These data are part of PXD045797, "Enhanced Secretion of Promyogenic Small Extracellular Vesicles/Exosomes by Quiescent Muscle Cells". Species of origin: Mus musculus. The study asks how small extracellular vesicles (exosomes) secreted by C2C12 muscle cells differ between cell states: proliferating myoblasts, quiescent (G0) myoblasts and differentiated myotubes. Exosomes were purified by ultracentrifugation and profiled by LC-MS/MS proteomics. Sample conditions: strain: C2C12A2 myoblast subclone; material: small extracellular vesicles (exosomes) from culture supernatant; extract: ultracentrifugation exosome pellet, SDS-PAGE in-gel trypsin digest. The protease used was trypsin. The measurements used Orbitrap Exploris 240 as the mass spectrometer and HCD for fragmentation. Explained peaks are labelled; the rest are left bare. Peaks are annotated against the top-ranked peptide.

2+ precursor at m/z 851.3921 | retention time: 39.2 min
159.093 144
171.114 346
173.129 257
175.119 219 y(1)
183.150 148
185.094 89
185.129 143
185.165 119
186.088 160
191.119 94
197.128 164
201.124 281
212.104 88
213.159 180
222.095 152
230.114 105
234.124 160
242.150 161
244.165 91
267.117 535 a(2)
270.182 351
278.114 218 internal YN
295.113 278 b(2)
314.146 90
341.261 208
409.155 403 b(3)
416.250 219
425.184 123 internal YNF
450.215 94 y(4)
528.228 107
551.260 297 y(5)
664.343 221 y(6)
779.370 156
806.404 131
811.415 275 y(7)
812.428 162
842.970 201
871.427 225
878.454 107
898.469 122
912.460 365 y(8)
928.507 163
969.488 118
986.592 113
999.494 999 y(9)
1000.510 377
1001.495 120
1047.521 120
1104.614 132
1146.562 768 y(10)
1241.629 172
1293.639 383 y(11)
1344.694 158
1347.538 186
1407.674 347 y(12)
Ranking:
* MYNFFSTFITSGMR: 99%
Modifications: none | Theoretical neutral mass: 1700.7691 Da | Precursor mass error: +0.3 ppm | Share of listed intensity explained: 45% | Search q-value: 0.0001 | Protein match: Phospholipid transfer protein (Pltp, P55065) | Species: Mus musculus | Precursor neutral mass: 1700.770 Da | Residues the ladder does not order: M1-Y2, S11-M13